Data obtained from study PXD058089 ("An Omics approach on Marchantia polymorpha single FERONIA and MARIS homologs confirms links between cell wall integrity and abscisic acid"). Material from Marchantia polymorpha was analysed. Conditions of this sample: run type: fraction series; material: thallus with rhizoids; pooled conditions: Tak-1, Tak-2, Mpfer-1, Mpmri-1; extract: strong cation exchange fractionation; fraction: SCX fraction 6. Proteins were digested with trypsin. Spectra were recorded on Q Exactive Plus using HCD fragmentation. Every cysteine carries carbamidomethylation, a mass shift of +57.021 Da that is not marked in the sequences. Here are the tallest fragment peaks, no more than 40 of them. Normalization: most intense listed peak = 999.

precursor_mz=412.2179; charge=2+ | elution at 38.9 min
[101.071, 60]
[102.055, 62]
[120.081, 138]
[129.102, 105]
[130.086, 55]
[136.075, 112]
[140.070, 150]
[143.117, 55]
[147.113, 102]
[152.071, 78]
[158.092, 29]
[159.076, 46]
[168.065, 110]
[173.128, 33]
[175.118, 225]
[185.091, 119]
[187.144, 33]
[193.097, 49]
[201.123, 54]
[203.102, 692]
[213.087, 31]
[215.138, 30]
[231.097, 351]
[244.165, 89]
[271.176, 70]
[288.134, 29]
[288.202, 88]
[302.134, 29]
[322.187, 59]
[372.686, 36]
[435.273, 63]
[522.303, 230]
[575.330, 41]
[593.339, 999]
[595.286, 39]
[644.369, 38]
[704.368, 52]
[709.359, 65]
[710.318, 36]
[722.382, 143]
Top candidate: TEASFLR
Confidence: very high, 99%
Calculated monoisotopic mass: 822.4236 Da
Precursor mass error: -2.8 ppm
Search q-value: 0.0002
Neutral mass: 822.421 Da
Stretches of unproven order: none
Marked peaks:
175.118	y1
288.202	y2
435.273	y3
522.303	y4
593.339	y5
722.382	y6
231.097	b2
302.134	b3
158.092	y1-17
271.176	y2-17
575.330	y5-18
704.368	y6-18
213.087	b2-18
203.102	a2
159.076	internal-AS
102.055	Imm-E
120.081	Imm-F